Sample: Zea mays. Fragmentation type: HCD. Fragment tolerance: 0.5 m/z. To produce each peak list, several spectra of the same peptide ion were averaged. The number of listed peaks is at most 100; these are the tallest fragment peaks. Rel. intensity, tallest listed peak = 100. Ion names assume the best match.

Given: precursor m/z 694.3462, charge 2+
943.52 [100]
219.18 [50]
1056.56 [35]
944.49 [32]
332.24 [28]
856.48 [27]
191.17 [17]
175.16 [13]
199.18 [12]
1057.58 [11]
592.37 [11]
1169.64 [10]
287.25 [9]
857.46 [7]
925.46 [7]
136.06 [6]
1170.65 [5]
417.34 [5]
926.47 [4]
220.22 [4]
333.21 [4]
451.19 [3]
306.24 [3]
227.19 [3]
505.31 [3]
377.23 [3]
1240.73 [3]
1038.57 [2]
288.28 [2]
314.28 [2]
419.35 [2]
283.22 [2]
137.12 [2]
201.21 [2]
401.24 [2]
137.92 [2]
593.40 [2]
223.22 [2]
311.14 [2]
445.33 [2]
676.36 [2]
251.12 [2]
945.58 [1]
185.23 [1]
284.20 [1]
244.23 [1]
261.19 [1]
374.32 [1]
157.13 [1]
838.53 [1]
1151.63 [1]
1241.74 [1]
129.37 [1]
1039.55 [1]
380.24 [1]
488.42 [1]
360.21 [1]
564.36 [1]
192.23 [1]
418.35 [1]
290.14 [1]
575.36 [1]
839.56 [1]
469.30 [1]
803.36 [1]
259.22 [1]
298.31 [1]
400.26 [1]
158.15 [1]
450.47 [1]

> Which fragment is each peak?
{"175.16": "y1 +R", "377.23": "y3 +SD", "505.31": "y4 +Q", "592.37": "y5 +S", "856.48": "y7 +YT", "943.52": "y8 +S", "1056.56": "y9 +I", "1169.64": "y10 +L", "1240.73": "y11 +A", "219.18": "b2 +FA", "332.24": "b3 +L", "925.46": "y8-H2O", "1038.57": "y9-H2O", "314.28": "b3-H2O", "191.17": "a2", "417.34": "a4", "136.06": "immonium Y", "593.40": "y5 isotope", "857.46": "y7 isotope", "944.49": "y8 isotope", "1057.58": "y9 isotope", "1170.65": "y10 isotope", "1241.74": "y11 isotope"}

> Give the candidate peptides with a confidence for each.
FALISYTSQSDR - 99%

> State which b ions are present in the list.
b2 and b3.

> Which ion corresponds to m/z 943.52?
Ion y8 is the peak at m/z 943.52: the last 8 residues (SYTSQSDR), charge 1+.

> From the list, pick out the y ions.
y1, y3, y4, y5, y7, y8, y9, y10 and y11.

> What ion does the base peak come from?
The peak at m/z 943.52 comes from y8, that is, the last 8 residues (SYTSQSDR), charge 1+.